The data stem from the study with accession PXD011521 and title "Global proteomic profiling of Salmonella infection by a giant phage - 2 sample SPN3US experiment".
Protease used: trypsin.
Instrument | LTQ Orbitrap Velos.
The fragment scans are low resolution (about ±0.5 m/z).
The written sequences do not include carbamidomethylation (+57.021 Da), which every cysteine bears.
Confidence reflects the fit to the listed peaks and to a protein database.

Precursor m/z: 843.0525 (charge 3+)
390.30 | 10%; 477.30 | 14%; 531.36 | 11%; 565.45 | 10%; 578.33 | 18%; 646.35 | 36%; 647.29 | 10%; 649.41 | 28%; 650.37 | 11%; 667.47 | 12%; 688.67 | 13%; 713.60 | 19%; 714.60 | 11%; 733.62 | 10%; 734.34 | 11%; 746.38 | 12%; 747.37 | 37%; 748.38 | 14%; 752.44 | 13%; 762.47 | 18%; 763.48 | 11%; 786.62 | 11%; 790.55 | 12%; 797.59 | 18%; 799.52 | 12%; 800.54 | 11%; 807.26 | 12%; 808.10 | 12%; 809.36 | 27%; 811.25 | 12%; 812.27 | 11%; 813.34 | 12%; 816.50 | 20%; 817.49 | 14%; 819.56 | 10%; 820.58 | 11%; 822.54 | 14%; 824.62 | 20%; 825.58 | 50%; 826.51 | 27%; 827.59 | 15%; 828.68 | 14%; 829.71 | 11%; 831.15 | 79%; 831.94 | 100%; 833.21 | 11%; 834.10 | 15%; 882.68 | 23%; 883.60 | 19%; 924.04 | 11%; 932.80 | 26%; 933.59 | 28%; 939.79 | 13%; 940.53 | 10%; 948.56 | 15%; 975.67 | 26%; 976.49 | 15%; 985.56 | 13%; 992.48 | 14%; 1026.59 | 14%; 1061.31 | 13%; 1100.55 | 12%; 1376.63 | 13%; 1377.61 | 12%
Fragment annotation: y3 +QSR = 390.30; y4 +S = 477.30; y5 +T = 578.33; y6 +A = 649.41; y7 +L = 762.47; y8 +W = 948.56; y9++ +L = 531.36; y12++ +ENA = 688.67; y13++ +Q = 752.44; y14++ +Q = 816.50; b7 = 809.36; b14++ = 790.55; b17++ +WLA = 975.67; y6 isotope = 650.37; y7 isotope = 763.48
Putative IDs:
1. GAYEMAWSQQENALWLATSQSR, 99%
Modified residues: none; Formula: C110H163N31O36S; Error: -9.5 ppm; Bond coverage: 11 of 21; Neutral mass: 2526.136 Da; Residues the ladder does not order: G1-W7, E11-A13, Q20-R22